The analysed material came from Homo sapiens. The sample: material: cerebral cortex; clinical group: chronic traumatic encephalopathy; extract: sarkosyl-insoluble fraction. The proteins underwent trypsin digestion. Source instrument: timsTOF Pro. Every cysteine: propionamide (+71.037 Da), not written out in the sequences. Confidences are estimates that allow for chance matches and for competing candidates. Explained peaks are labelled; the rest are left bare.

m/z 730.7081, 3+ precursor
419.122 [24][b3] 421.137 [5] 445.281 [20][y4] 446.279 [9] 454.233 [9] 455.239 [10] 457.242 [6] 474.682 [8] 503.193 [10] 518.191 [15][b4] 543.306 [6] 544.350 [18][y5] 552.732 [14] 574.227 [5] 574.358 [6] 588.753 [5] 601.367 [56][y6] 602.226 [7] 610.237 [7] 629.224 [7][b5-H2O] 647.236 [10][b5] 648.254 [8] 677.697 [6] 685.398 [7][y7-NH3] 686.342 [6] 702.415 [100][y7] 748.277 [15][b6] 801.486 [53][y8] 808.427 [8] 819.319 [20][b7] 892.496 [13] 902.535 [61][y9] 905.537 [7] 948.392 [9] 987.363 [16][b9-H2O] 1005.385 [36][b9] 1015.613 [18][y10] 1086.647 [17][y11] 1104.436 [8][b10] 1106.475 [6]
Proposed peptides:
#1 CEDVETAEGVALTVTGVAQVK | 0.99
Molecular formula: C92H156N24O35S | Mass error: +6.3 ppm | Share of listed intensity explained: 75% | From protein: Flotillin-2 (FLOT2, Q14254) | Position in protein: 56-76 | Species: Homo sapiens | Neutral mass: 2189.102 Da | Residues whose order the peaks leave open: C1-D3, E8-G9, A18-K21